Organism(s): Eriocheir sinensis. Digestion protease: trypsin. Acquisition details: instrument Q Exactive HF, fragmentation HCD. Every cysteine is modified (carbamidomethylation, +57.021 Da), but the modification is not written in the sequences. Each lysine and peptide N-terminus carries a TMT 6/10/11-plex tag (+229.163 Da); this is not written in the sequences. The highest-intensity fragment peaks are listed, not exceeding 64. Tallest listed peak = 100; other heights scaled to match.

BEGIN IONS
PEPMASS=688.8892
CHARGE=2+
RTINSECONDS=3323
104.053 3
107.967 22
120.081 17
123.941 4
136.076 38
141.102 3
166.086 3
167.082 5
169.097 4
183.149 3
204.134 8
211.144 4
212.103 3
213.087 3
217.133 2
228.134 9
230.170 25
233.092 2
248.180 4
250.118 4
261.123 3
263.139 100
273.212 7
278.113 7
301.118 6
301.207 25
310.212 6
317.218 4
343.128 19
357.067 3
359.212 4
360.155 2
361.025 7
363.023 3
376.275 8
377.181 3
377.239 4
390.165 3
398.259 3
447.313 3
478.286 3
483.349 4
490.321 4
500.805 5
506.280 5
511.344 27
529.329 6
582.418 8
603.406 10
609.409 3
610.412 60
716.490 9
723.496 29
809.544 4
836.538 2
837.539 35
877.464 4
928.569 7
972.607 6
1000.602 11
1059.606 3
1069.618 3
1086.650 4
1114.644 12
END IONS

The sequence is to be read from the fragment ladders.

The neutral mass of the precursor (m/z 688.8892, 2+) is 1375.764 Da.

Stepping through the y ions from the C-terminus, beginning from water plus a proton (19.018):
y1 166.086: +147.068 = F
y2 263.139: +97.053 = P
y3 377.181: +114.042 = N
Delta mass, final y ion to intact peptide (MH+): 999.59 = residues left unassigned

b series, N-terminal end first, starting from the mass of a proton (1.007):
b1 301.207: +300.200 = A with the terminal +229.16
b2 398.259: +97.052 = P
b3 511.344: +113.085 = L/I
b4 610.412: +99.068 = V
b5 723.496: +113.084 = L/I
b6 837.539: +114.043 = N
b7 1000.602: +163.063 = Y
b8 1114.644: +114.042 = N
From the final b ion to the full peptide (MH+, water subtracted): 244.12 = maybe F + P, or L/I + M; order not shown

This spectrum was matched to APLVLNYNPF, which has a computed mass of 1375.770 Da. Note that the steps do not separate L from I.

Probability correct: 0.99
Labelled peaks: 263.14 = y2+; 610.41 = b4+; 136.08 = Y immonium; 837.54 = b6+; 723.50 = b5+; 511.34 = b3+; 301.21 = b1+; 230.17 = intact tag; 120.08 = F immonium; 1114.64 = b8+; 1000.60 = b7+; 228.13 = LN internal; 582.42 = a4+; 278.11 = NY internal; 273.21 = a1+; 310.21 = PLV internal; 972.61 = a7+; 211.14 = PL internal; 250.12 = NY-CO internal; 483.35 = a3+; 1086.65 = a8+; 809.54 = a6+; 398.26 = b2+; 183.15 = PL-CO internal; 166.09 = y1+; 212.10 = NP internal; 377.18 = y3+; 360.16 = y3-NH3+